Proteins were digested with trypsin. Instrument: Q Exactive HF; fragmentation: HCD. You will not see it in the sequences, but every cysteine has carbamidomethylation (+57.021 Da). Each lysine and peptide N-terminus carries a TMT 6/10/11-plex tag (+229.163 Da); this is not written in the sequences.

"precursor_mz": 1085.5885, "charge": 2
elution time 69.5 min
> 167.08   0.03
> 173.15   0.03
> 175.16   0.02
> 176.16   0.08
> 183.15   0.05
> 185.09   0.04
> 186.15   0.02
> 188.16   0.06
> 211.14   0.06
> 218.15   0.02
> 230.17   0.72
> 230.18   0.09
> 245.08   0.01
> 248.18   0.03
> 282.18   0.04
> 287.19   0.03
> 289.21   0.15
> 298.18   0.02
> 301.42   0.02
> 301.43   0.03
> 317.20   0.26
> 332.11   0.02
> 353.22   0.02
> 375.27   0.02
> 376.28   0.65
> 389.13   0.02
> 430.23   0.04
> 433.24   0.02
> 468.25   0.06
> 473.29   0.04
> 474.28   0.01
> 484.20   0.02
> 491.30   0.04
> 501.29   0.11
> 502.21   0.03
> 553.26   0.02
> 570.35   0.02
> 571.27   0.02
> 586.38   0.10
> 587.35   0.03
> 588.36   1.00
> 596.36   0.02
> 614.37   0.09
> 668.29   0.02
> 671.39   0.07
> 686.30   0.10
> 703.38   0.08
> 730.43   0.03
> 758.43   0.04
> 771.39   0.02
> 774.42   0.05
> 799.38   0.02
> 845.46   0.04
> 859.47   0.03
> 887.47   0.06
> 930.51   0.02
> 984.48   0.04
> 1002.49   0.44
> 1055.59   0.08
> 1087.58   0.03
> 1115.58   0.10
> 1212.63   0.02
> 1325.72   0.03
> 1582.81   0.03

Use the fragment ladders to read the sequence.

Given a precursor m/z of 1085.5885 and a charge of 2+, the neutral mass equals 2169.162 Da.

y series, C-terminal end first, starting from the mass of water plus a proton (19.018):
y1 376.28: +357.26 = K(+229.16)
y2 491.30: +115.02 = D
y3 588.36: +97.06 = P
y4 703.38: +115.02 = D
y5 774.42: +71.04 = A
y6 845.46: +71.04 = A
y8 1055.59: +210.13 = a gap consistent with L/I + P
MH+ exceeds the last y ion by 1114.58, corresponding to a stretch that the mass alone does not identify

b ladder from the N-terminus, baseline proton = 1.007:
b1 317.20: +316.19 = S with the terminal +229.16
b3 501.29: +184.09 = a gap consistent with P + S
b4 614.37: +113.08 = L/I
b5 671.39: +57.02 = G
b6 758.43: +87.04 = S
b7 887.47: +129.04 = E
b8 1002.49: +115.02 = D
b9 1115.58: +113.09 = L/I
b10 1212.63: +97.05 = P
b11 1325.72: +113.09 = L/I
b 1582.81: +257.09 = a gap consistent with C(+57.02) + P, or E + Q
Delta mass, final b ion to full peptide (MH+ minus water): 569.35 = a stretch that the mass alone does not identify

These steps get as far as S[184.09 Da]LGSEDLPLAADPDK, leaving the gaps open. Each L may be isoleucine.

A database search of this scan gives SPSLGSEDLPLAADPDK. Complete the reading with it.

184.09 = PS (calculated 184.085)
Peptide mass: 2169.157 Da (calculated).

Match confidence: confident, 99%
Labelled peaks: internal PS-H2O = 167.08 | internal LP-CO = 183.15 | internal PS = 185.09 | internal LP = 211.14 | cleaved tag = 230.17 | internal ED = 245.08 | internal PLA = 282.18 | a1 = 289.21 | internal PSL = 298.18 | b1 = 317.20 | internal SED = 332.11 | internal PLAA = 353.22 | y1 = 376.28 | internal GSED = 389.13 | internal PLAAD = 468.25 | a3 = 473.29 | y2-NH3 = 474.28 | y2 = 491.30 | b3 = 501.29 | y3-H2O = 570.35 | internal PSLGSE = 571.27 | a4 = 586.38 | y3 = 588.36 | b4-H2O = 596.36 | b4 = 614.37 | b5 = 671.39 | y4 = 703.38 | a6 = 730.43 | b6 = 758.43 | y5 = 774.42 | y6 = 845.46 | a7 = 859.47 | b7 = 887.47 | b8-H2O = 984.48 | b8 = 1002.49 | y8 = 1055.59 | a9 = 1087.58 | b9 = 1115.58 | b10 = 1212.63 | b11 = 1325.72 | b14 = 1582.81